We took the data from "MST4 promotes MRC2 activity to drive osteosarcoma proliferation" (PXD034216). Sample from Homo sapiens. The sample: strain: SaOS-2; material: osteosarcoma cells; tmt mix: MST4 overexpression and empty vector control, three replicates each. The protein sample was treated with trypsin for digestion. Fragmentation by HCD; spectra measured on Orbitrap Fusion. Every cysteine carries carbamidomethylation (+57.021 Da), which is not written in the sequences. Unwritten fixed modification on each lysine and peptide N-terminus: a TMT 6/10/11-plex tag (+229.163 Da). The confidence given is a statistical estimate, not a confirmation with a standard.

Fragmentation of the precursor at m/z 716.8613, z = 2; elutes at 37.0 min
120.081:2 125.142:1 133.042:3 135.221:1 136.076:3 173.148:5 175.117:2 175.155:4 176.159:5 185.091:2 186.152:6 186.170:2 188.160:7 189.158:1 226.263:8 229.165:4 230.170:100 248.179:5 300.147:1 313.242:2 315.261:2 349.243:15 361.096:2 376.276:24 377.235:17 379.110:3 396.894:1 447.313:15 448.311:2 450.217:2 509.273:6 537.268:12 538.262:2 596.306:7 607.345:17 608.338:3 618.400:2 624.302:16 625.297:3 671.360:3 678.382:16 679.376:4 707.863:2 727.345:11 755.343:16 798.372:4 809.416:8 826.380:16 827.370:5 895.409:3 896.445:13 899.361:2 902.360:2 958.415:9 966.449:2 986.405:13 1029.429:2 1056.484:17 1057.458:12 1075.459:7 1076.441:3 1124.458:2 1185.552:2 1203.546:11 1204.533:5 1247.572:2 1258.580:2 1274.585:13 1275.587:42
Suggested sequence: FCSMACAK
Reliability: secure
Other candidates: none found
Elemental formula: C55[13C]8H103N13[15N]2O16S3
Monoisotopic mass: 1431.7078 Da
Cleavages seen: 7 of 7
Taxon: Homo sapiens
Observed mass: 1431.708 Da
Residues whose order the peaks leave open: none
Fragment matches:
* 230.170 = whole tag
* 376.276 = y1
* 1056.484 = y7
* 607.345 = y3
* 377.235 = b1
* 826.380 = b5
* 624.302 = b3
* 678.382 = y4
* 755.343 = b4
* 447.313 = y2
* 349.243 = a1
* 986.405 = b6
* 896.445 = y6
* 537.268 = b2
* 1057.458 = b7
* 727.345 = a4
* 958.415 = a6
* 809.416 = y5
* 596.306 = a3
* 509.273 = a2
* 133.042 = immonium C(cam)
* 379.110 = int(CSM)
* 120.081 = immonium F
* 707.863 = parent-H2O^2+